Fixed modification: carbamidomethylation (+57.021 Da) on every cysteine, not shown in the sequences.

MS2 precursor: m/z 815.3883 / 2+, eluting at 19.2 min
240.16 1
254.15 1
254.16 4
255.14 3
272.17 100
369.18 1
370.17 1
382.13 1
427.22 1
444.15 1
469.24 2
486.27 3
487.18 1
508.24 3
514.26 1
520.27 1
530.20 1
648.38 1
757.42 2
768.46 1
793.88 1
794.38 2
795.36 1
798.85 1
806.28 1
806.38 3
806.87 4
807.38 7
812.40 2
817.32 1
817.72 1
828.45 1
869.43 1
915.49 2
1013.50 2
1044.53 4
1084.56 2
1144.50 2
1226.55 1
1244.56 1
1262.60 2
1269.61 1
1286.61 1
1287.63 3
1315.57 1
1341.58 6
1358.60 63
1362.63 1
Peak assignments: y(2)-NH3 (255.14) | y(2) (272.17) | y(3)-H2O (369.18) | y(3)-NH3 (370.17) | b(4)-NH3 (469.24) | b(4) (486.27) | y(4)-NH3 (530.20) | b(6)-H2O (794.38) | b(6)-NH3 (795.36) | precursor-H2O(2+) (806.38) | precursor-NH3(2+) (806.87) | b(6) (812.40) | y(9) (1144.50) | b(10)-NH3 (1226.55) | b(11)-NH3 (1341.58) | b(11) (1358.60)
Interpretation: RSLEYYTVACDPR, 90%
PTMs: only the fixed ones
Formula: C70H108N20O23S
Theoretical neutral mass: 1628.7617 Da
Precursor mass error: +0.2 ppm
Share of listed intensity explained: 78%
Precursor neutral mass: 1628.762 Da
Order taken from the database: R1-E4, T7-D11, P12-R13

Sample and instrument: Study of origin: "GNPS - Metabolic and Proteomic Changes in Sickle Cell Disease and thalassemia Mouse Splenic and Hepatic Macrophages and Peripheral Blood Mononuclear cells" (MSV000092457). In terms of species, the sample is from Mus musculus. Sample details: material: spleen macrophages; health: beta-thalassemia; genotype: Hbbth3/+ (heterozygous beta1/beta2 globin deletion). Proteins were cut into peptides with trypsin. The instrument was timsTOF Pro 2.